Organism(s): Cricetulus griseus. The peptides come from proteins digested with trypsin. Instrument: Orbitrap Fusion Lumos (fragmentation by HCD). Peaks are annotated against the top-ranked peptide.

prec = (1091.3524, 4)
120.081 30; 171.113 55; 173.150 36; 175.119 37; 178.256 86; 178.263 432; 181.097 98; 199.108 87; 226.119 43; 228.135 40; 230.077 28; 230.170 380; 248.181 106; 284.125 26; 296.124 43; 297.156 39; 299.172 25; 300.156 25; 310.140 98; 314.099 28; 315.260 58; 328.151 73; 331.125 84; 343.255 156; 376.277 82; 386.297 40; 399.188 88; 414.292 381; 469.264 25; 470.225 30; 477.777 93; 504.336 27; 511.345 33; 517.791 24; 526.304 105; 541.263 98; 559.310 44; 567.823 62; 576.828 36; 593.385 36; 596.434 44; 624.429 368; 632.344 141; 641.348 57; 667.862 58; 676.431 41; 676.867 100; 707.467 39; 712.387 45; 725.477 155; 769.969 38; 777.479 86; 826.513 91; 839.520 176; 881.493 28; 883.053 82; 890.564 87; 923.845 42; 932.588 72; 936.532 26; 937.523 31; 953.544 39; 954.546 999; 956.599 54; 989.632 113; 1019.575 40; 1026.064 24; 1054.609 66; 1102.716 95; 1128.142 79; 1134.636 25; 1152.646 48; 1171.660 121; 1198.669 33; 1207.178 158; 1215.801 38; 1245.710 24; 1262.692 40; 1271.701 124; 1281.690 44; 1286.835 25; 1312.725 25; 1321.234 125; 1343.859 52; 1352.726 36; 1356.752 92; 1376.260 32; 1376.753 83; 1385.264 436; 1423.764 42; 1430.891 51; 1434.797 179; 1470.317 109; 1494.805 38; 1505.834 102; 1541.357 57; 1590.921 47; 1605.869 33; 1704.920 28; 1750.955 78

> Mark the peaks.
120.081 imm F
171.113 int(AV)
175.119 y1
181.097 int(PT-H2O)
199.108 int(PT)
228.135 int(AVG)
230.077 int(ND)
230.170 tag ion
299.172 int(AAVG)
300.156 int(AVE)
310.140 int(PTE-H2O)
315.260 a1
328.151 int(PTE)
331.125 int(TND)
343.255 b1
386.297 a2
399.188 int(PTEA)
414.292 b2
470.225 int(PTEAA)
511.345 b3
541.263 int(PITND)
596.434 a4
624.429 b4
676.431 y4
707.467 b5-H2O
725.477 b5
777.479 y5
839.520 b6
890.564 y6
923.845 y22+++
936.532 b7-H2O
937.523 b7-NH3
954.546 b7
989.632 y7
1054.609 y15++
1102.716 y8
1128.142 y16++
1134.636 b9-H2O
1152.646 b9
1171.660 y17++
1198.669 y18-NH3++
1207.178 y18++
1215.801 y9
1262.692 y19-H2O++
1271.701 y19++
1281.690 b10
1286.835 y10
1312.725 y20-NH3++
1321.234 y20++
1343.859 y11
1352.726 b11
1356.752 y21++
1376.260 y22-H2O++
1376.753 y22-NH3++
1385.264 y22++
1423.764 b12
1430.891 y12
1434.797 y23++
1470.317 y24++
1494.805 b13
1505.834 y25++
1541.357 y26++
1590.921 y13
1605.869 y27++
1704.920 y29++
1750.955 y14

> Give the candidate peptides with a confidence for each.
[TMT6plex]-LAPITNDPTEAAAVGAVEASFK[TMT6plex]C[Carbamidomethyl]C[Carbamidomethyl]SGAIIVLTK[TMT6plex]SGR 99%

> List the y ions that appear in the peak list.
y1, y4, y5, y6, y7, y8, y9, y10, y11, y12, y13, y14, y15, y16, y17, y18, y19, y20, y21, y22, y23, y24, y25, y26, y27 and y29.